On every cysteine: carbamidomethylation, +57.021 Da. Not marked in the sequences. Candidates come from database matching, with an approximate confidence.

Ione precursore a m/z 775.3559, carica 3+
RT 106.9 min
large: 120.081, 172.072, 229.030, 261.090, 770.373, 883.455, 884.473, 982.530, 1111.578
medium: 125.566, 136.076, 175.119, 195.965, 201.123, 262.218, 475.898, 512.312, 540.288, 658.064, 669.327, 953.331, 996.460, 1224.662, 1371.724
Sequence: NGDENYMEFLEVLTEHLDR - almost certain
PTMs: none
Molecular formula: C100H150N26O36S
Calculated mass: 2323.0427 Da
Mass error: +1.4 ppm
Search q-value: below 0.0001
Protein's organism: Homo sapiens
Assignments:
- 770.373: y6
- 883.455: y7
- 1111.578: y9
- 120.081: immonium F
- 982.530: y8
- 261.090: int ME
- 172.072: b2
- 1224.662: y10
- 1371.724: y11
- 540.288: y4
- 136.076: immonium Y
- 669.327: y5
- 175.119: y1
- 953.331: b8

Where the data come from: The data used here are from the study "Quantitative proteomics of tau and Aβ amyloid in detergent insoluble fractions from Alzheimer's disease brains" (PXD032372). The sample was sourced from Homo sapiens. Experimental condition: material: frontal cortex; clinical group: Alzheimer's disease. Digest: trypsin. Fragment spectra were generated by HCD and measured on Orbitrap Eclipse.